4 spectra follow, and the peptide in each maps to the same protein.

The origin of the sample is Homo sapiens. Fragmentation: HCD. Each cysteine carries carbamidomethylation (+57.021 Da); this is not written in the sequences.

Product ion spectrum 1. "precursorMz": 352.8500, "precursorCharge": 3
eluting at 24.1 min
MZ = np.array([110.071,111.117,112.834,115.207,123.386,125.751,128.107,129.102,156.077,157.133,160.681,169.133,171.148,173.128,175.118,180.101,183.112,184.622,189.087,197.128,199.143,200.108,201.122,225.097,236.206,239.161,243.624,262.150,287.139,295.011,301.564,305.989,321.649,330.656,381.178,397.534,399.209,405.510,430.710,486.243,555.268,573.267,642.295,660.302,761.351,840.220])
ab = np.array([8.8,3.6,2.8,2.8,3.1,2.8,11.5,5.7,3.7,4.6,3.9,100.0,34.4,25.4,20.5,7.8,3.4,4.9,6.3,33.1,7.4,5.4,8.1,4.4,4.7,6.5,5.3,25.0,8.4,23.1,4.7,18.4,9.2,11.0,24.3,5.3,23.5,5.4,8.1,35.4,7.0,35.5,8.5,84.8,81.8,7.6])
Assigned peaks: 175.12 is y1, 262.15 is y2, 399.21 is y3, 200.11 is y3^2+, 486.24 is y4, 243.62 is y4^2+, 573.27 is y5, 287.14 is y5^2+, 660.30 is y6, 330.66 is y6^2+, 761.35 is y7, 381.18 is y7^2+, 430.71 is y8^2+, 197.13 is b2, 642.30 is y6-18, 321.65 is y6-18^2+, 169.13 is a2, 171.15 is int(VV-28), 173.13 is int(VT-28), 183.11 is int(VT-18), 189.09 is int(TS), 199.14 is int(VV), 201.12 is int(VT), 225.10 is int(SH), 110.07 is immonium H
Likeliest peptide: PVVTSSSHSR
How sure: 99%
Not ruled out: -

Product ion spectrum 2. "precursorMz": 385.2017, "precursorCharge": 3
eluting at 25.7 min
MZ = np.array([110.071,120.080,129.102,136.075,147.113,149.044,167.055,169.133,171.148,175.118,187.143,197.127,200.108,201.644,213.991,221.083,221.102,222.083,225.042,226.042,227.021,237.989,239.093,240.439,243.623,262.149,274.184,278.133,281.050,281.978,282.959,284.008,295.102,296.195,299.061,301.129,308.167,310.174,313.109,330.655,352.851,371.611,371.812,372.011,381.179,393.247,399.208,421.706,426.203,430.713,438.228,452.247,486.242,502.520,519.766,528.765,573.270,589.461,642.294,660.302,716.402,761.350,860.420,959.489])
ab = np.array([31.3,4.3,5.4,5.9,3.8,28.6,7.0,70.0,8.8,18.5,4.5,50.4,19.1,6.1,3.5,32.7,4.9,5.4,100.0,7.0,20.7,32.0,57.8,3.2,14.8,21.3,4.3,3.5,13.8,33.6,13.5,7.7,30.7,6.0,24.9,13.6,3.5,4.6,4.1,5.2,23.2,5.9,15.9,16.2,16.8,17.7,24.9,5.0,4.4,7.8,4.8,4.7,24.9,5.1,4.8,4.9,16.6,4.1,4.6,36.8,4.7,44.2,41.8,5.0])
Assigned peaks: 175.12 is y1, 262.15 is y2, 399.21 is y3, 200.11 is y3^2+, 486.24 is y4, 243.62 is y4^2+, 573.27 is y5, 660.30 is y6, 330.66 is y6^2+, 761.35 is y7, 381.18 is y7^2+, 860.42 is y8, 430.71 is y8^2+, 959.49 is y9, 352.85 is y10^3+, 393.25 is b4, 278.13 is y5-18^2+, 642.29 is y6-18, 421.71 is y8-18^2+, 519.77 is y10-18^2+, 296.20 is int(PVV), 110.07 is immonium H
Likeliest peptide: PPVVTSSSHSR
How sure: 99%
Not ruled out: -

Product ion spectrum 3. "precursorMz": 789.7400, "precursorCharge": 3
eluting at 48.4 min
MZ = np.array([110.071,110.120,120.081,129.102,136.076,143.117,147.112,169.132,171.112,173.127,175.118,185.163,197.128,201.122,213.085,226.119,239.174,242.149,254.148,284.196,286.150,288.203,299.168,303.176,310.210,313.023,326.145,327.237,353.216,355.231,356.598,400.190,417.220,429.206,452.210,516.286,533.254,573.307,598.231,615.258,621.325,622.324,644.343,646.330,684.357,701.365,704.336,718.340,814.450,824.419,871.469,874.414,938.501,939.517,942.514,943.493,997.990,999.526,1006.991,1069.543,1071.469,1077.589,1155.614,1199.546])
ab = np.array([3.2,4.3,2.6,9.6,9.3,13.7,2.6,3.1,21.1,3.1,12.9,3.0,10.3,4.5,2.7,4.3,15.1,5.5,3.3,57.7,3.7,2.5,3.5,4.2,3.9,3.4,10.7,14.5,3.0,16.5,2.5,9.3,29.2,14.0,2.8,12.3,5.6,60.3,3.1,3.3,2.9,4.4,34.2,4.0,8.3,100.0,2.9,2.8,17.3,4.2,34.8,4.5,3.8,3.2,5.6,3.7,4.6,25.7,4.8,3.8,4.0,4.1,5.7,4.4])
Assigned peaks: 175.12 is y1, 303.18 is y2, 417.22 is y3, 516.29 is y4, 573.31 is y5, 644.34 is y6, 701.37 is y7, 814.45 is y8, 871.47 is y9, 942.51 is y10, 999.53 is y11, 1155.61 is y13, 1006.99 is y23^2+, 171.11 is b2, 284.20 is b3, 355.23 is b4, 286.15 is y2-17, 400.19 is y3-17, 997.99 is y23-18^2+, 143.12 is a2, 327.24 is a4, 226.12 is int(APG), 242.15 is int(AGL), 299.17 is int(GAGL), 326.15 is int(PGGN)
Likeliest peptide: GLLAPGGNSMASGVGVGAGLGAGVNQR
How sure: 99%
Not ruled out: -

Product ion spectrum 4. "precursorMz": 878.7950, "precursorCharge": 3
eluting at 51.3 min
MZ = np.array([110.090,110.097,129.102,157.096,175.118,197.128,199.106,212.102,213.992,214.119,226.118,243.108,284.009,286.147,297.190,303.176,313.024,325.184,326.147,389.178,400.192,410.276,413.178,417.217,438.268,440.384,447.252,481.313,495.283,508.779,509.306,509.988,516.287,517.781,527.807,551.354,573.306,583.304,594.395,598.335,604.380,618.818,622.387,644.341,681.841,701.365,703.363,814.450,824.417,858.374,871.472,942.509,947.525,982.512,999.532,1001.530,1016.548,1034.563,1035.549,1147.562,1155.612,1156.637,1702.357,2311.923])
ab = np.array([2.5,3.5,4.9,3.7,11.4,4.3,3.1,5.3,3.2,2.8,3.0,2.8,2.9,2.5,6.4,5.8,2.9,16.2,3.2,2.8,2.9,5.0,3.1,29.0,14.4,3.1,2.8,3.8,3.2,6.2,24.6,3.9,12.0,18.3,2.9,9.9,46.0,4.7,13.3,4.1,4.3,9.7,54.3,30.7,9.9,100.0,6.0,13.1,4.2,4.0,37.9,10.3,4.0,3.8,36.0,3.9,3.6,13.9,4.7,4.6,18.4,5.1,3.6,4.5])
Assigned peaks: 175.12 is y1, 303.18 is y2, 417.22 is y3, 516.29 is y4, 573.31 is y5, 644.34 is y6, 701.37 is y7, 814.45 is y8, 871.47 is y9, 942.51 is y10, 999.53 is y11, 1155.61 is y13, 325.18 is b4, 438.27 is b5, 551.35 is b6, 622.39 is b7, 947.53 is b11, 1034.56 is b12, 286.15 is y2-17, 400.19 is y3-17, 982.51 is y11-17, 604.38 is b7-18, 1016.55 is b12-18, 297.19 is a4, 410.28 is a5, 594.40 is a7, 129.10 is int(GV-28), 157.10 is int(GV), 212.10 is int(PGG), 214.12 is int(VN), 226.12 is int(APG), 243.11 is int(NQ), 326.15 is int(PGGN), 413.18 is int(PGGNS), 509.31 is int(PGGLLA)
Likeliest peptide: LPGGLLAPGGNSMASGVGVGAGLGAGVNQR
How sure: 99%
Not ruled out: -

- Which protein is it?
  Transcription factor SOX-2 (SOX2, P48431).

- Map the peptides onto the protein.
  LPGGLLAPGGNSMASGVGVGAGLGAGVNQR (127-156), GLLAPGGNSMASGVGVGAGLGAGVNQR (130-156), PPVVTSSSHSR (252-262), PVVTSSSHSR (253-262).

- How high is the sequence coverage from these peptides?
  That is 41 of 317 residues, so 13%.